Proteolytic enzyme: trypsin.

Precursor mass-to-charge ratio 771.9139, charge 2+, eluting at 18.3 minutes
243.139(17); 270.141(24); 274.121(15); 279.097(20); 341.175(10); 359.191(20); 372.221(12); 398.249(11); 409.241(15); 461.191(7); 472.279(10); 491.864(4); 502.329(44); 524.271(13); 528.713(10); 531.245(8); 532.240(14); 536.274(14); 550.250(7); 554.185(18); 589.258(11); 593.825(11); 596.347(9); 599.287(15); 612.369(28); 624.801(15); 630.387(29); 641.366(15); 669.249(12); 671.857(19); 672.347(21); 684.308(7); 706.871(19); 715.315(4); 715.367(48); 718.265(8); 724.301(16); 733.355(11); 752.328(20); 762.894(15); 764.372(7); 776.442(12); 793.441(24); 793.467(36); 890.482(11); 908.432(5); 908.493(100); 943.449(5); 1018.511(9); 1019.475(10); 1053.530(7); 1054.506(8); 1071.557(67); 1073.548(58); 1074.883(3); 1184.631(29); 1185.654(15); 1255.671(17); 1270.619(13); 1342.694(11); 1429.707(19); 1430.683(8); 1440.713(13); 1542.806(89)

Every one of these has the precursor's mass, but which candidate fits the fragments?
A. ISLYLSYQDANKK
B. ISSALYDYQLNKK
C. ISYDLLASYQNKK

B, sequence ISSALYDYQLNKK.

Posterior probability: 0.99
Assignments: b3-H2O (270.141), internal YD (279.097), b4 (359.191), y3-NH3 (372.221), b5 (472.279), y4 (502.329), y8++ (536.274), y5 (630.387), y11++ (671.857), y12++ (715.367), precursor-H2O++ (762.894), y6-NH3 (776.442), y6 (793.467), y7-H2O (890.482), y7 (908.493), y8-H2O (1053.530), y8-NH3 (1054.506), y8 (1071.557), y9 (1184.631), y10 (1255.671), y11 (1342.694), y12 (1429.707), precursor (1542.806)